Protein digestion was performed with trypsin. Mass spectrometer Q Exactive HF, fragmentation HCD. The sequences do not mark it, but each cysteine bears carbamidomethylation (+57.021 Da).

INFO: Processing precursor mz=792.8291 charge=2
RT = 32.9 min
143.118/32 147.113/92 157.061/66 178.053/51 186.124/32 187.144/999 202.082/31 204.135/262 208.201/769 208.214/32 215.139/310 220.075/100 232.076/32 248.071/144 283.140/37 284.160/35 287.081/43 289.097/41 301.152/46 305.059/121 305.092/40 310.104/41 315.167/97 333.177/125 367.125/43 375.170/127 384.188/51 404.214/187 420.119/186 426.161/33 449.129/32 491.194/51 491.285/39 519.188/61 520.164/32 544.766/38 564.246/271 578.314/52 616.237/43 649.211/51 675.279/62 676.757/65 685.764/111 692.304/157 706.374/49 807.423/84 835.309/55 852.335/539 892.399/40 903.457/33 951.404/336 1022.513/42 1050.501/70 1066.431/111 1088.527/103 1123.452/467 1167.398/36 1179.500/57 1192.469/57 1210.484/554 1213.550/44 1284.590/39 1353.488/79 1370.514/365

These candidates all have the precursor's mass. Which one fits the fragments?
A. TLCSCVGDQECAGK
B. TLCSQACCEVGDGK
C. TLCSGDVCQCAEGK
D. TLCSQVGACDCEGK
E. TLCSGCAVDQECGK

Pick C, TLCSGDVCQCAEGK. Tally of matched b and y ions: 10 for A, 8 for B, 15 for C, 9 for D and 9 for E.

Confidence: very strong, 99%
Fragment matches:
- 147.11: y1
- 186.12: y2-18
- 187.14: a2
- 204.14: y2
- 215.14: b2
- 220.08: int CS-28
- 232.08: int CA
- 248.07: int CS
- 287.08: int CSG-18
- 289.10: int CQ
- 305.09: int CSG
- 315.17: y3-18
- 333.18: y3
- 375.17: b3
- 404.21: y4
- 420.12: int CSGD
- 449.13: int CQC
- 520.16: int CQCA
- 564.25: y5
- 616.24: b6-18
- 675.28: y6-17
- 676.76: y12-18(2+)
- 685.76: y12(2+)
- 692.30: y6
- 835.31: y7-17
- 852.34: y7
- 951.40: y8
- 1066.43: y9
- 1123.45: y10
- 1192.47: y11-18
- 1210.48: y11
- 1353.49: y12-17
- 1370.51: y12